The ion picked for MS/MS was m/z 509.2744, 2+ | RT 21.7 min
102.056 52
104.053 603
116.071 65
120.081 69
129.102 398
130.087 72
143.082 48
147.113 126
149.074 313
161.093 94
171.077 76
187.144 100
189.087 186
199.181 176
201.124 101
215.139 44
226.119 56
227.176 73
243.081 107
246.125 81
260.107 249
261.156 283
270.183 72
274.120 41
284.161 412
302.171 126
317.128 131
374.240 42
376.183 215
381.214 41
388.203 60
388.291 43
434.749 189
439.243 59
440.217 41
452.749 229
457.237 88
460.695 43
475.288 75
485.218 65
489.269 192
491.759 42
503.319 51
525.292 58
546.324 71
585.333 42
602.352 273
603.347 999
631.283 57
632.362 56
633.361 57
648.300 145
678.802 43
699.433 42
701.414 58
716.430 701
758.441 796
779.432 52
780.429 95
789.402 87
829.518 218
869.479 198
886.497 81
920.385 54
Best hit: MQGVLLDNK
Confidence: very strong
Alternative assignments: none
PTMs: none
Elemental formula: C43H76N12O14S
Calculated mass: 1016.5325 Da
Mass error: +1.7 ppm
Intensity explained: 41%
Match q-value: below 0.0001
Protein: Cytochrome c oxidase accessory protein CcoG (Celly_2053, F0REA0)
Organism: Cellulophaga lytica
Neutral mass: 1016.534 Da
Residues the ladder does not order: none
Peaks accounted for: 147.113 -> y1, 261.156 -> y2, 376.183 -> y3, 489.269 -> y4, 602.352 -> y5, 701.414 -> y6, 758.441 -> y7, 886.497 -> y8, 260.107 -> b2, 317.128 -> b3, 129.102 -> y1-H2O, 130.087 -> y1-NH3, 869.479 -> y8-NH3, 434.749 -> y8-H2O(2+), 243.081 -> b2-NH3, 270.183 -> internal GVL, 104.053 -> immonium M
Apparently also in the isolation window: STIIGATNLK, charge 2, m/z 509.30; its peaks: 189.087 -> b2, 302.171 -> b3, 374.240 -> y3, 475.288 -> y4, 546.324 -> y5, 603.347 -> y6, 716.430 -> y7, 829.518 -> y8

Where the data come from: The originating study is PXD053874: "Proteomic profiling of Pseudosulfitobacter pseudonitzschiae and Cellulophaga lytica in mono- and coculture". Species in the dataset: Cellulophaga lytica and Pseudosulfitobacter pseudonitzschiae. Proteins were digested with trypsin. Instrument: Orbitrap Exploris 480, HCD.